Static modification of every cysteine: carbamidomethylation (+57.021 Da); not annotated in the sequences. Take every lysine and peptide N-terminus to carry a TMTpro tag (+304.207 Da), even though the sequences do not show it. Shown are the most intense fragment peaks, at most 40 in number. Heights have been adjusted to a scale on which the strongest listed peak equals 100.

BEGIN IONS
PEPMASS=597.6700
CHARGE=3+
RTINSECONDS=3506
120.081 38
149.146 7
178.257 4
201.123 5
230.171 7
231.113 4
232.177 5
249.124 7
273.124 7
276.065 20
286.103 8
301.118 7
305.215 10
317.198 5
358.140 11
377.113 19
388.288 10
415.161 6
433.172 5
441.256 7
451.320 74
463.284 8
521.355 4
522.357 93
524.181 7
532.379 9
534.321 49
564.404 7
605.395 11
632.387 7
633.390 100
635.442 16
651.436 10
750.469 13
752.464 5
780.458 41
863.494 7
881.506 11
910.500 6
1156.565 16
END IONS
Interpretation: GTAVFTCDIAK
Estimated probability: 0.99
Mass error: -0.7 ppm
Cleavages seen: 9 of 10
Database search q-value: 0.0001
From protein: Titin (Ttn, A2ASS6)
Location: 13110-13120
Taxon: Mus musculus
Order not fixed by the main ion series: G1-T2
Ions assigned:
451.320 → y1
522.357 → y2
635.442 → y3
750.469 → y4
910.500 → y5
463.284 → b2
534.321 → b3
633.390 → b4
780.458 → b5
881.506 → b6
1156.565 → b8
863.494 → b6-18
605.395 → a4
752.464 → a5
231.113 → FT-18 internal
249.124 → FT internal
276.065 → CD internal
377.113 → TCD internal
524.181 → FTCD internal
120.081 → immonium F
305.215 → cleaved tag

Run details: The material is from Mus musculus. Recorded for this sample: material: heart. The digesting enzyme was trypsin. For these measurements the instrument was Orbitrap Fusion Lumos and fragmentation was done by HCD.